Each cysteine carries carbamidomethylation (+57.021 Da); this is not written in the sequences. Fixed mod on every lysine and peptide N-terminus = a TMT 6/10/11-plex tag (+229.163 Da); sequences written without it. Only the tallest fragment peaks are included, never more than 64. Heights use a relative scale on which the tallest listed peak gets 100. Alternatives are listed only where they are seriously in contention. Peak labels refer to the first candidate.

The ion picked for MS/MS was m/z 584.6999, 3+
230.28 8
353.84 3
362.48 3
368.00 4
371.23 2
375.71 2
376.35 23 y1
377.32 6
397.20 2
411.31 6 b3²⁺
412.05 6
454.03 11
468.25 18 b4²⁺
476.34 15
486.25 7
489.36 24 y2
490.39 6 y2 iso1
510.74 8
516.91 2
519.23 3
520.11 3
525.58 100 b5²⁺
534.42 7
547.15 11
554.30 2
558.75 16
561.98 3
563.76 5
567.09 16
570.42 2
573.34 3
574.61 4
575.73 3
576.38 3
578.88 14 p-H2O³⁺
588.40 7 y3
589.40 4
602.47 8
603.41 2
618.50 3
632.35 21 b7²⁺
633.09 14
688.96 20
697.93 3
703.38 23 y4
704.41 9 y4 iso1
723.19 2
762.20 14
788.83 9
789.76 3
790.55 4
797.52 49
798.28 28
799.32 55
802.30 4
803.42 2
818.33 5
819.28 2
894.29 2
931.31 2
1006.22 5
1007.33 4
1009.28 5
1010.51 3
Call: FKSLDDVIK
Certainty: 0.99
Could also be: nothing close
PTMs: only the fixed ones
Precursor error: -1.3 ppm
Matched intensity: 38%
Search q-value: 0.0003
Species: Homo sapiens
Observed mass: 1751.078 Da
Residues whose order the peaks leave open: F1-S3

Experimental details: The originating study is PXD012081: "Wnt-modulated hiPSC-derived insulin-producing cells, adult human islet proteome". Derived from Homo sapiens. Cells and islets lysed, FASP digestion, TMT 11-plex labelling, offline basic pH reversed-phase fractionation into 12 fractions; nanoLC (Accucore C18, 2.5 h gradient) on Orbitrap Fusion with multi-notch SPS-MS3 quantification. Recorded for this sample: run type: fraction series; material: hiPSC-derived pancreatic endocrine cells and adult pancreatic islets (mixed in TMT pool); extract: basic pH reversed-phase peptide fraction. Digestion: trypsin. Spectra were acquired by CID fragmentation; the instrument was Orbitrap Fusion. MS2 resolution: low (0.5 m/z tolerance).